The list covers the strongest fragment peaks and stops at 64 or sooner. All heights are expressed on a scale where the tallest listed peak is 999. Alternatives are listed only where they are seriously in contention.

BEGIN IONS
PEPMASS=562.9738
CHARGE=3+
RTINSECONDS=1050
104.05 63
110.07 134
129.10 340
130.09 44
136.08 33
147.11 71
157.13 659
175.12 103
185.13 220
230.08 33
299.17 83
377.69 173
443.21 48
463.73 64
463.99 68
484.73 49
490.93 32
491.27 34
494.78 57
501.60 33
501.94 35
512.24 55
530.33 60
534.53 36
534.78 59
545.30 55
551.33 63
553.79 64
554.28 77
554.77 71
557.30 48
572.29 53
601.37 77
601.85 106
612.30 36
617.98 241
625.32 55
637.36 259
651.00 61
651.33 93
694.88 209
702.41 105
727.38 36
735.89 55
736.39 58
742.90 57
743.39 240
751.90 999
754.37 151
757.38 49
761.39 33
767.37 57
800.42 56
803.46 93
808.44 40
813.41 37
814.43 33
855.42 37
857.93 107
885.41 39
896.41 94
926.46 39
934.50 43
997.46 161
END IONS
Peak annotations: 175.12 -> y1, 761.39 -> y6, 494.78 -> y8++, 551.33 -> y9++, 601.85 -> y10++, 637.36 -> y11++, 694.88 -> y12++, 751.90 -> y13++, 501.60 -> y13+++, 808.44 -> y14++, 185.13 -> b2, 299.17 -> b3, 742.90 -> y13-H2O++, 157.13 -> a2, 557.30 -> precursor-NH3+++, 230.08 -> internal ND, 501.94 -> y13+++ M+1
Call: AINDATIKVAEETRR
Conf.: good
Formula: C70H123N23O25
Calculated monoisotopic mass: 1685.9060 Da
Error: -3.8 ppm
Matched intensity: 45%
Backbone bonds with an ion: 9 of 14
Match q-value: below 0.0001
From protein: Band 7 protein (Amuc_0578, B2UPD8)
Protein positions: 196-210
Taxon: Akkermansia muciniphila
Stretches of unproven order: K8-V9, A10-R14
Likely also present: MRHSLEMTTAIQAAK, charge 3, m/z 563.29; its peaks: 147.11 -> y1, 512.24 -> b4, 530.33 -> y5, 601.37 -> y6, 625.32 -> b5, 702.41 -> y7, 754.37 -> b6, 803.46 -> y8, 885.41 -> b7, 934.50 -> y9

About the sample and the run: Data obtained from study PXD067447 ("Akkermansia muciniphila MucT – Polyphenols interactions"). Source species: Akkermansia muciniphila ATCC BAA-835. Protease used: trypsin. Instrument used: Orbitrap Exploris 480. Fragmentation used: HCD.